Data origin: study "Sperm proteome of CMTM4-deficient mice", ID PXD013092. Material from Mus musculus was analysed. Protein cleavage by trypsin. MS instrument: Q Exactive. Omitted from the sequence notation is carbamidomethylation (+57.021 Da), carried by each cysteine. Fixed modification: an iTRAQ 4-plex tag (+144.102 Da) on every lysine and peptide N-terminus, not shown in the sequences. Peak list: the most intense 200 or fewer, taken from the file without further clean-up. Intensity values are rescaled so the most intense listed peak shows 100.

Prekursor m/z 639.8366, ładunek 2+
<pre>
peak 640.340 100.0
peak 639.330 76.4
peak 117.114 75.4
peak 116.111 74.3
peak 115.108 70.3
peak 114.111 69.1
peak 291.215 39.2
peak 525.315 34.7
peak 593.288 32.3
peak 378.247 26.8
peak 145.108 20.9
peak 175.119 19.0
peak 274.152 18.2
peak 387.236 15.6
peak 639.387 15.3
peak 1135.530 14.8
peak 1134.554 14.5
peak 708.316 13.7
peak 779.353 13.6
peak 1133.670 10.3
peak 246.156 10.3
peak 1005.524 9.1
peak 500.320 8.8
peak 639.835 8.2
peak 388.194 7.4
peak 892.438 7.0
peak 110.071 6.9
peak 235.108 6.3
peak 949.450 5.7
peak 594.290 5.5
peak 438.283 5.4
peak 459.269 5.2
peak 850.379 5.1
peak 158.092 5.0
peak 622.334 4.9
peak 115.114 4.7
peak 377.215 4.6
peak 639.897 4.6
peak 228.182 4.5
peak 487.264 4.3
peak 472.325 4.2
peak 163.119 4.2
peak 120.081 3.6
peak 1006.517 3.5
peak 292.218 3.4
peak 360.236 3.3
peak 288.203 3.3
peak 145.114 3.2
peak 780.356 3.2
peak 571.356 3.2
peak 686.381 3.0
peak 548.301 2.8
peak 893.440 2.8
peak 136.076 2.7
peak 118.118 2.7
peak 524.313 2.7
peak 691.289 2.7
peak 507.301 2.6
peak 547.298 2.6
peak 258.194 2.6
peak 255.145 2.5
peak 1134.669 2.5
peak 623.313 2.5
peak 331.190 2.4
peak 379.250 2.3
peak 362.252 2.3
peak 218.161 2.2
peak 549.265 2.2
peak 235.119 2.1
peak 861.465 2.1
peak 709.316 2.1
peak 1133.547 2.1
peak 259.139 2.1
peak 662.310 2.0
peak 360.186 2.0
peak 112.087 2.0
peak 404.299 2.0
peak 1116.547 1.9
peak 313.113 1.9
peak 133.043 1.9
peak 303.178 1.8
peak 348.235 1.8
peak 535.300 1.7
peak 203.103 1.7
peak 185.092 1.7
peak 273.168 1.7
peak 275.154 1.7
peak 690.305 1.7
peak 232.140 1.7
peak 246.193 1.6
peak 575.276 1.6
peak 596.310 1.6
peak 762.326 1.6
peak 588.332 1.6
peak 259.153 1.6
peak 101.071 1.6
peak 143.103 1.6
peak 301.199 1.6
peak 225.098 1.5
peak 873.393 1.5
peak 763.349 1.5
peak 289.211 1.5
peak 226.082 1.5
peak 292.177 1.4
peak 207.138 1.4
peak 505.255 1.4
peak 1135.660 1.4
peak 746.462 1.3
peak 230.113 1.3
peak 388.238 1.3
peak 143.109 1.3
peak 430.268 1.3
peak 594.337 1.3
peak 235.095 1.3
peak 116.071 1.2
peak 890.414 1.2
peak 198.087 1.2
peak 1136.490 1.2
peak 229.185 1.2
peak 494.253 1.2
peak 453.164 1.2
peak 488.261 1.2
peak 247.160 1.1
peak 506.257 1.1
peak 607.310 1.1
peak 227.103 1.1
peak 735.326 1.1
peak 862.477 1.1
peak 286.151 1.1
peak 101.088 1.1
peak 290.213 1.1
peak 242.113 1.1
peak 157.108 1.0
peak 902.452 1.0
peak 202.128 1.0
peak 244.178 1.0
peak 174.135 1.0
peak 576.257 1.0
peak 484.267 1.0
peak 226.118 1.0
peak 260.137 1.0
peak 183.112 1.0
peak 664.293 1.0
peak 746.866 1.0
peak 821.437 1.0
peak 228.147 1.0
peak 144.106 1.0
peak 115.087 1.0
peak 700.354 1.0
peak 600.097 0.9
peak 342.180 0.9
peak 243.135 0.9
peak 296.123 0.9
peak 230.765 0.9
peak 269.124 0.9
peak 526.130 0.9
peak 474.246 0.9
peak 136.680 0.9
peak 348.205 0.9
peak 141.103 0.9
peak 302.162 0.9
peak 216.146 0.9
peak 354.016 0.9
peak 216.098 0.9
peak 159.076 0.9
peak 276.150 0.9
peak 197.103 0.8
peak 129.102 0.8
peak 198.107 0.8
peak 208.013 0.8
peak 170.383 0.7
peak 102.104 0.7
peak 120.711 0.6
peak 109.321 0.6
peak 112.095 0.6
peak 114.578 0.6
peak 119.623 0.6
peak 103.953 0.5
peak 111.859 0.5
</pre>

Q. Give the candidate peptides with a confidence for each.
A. ELLAN(deam)SETTR
ID confidence: 99%
Not ruled out: none found

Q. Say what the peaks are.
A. y(1) (175.119); y(3) (377.215); y(5) (593.288); y(6) (708.316); y(7) (779.353); y(8) (892.438); y(9) (1005.524); b(1) (274.152); b(2) (387.236); b(3) (500.320); b(4) (571.356); b(5) (686.381); b(7) (902.452); y(1)-H2O (157.108); y(1)-NH3 (158.092); y(2)-NH3 (259.139); y(3)-NH3 (360.186); y(5)-H2O (575.276); y(5)-NH3 (576.257); y(6)-H2O (690.305); y(6)-NH3 (691.289); y(7)-NH3 (762.326); a(1) (246.156); a(3) (472.325); parent++ (639.835); imm(R-NH3) (112.087); whole tag (145.108); reporter ion (114.111); reporter ion (115.108); reporter ion (115.114); reporter ion (116.111); reporter ion (117.114); reporter ion 13C (118.118); a(1) 13C (247.160); b(1) 13C (275.154); b(2) 13C (388.238); y(5) 13C (594.290); y(6) 13C (709.316); y(7) 13C (780.356); y(8) 13C (893.440)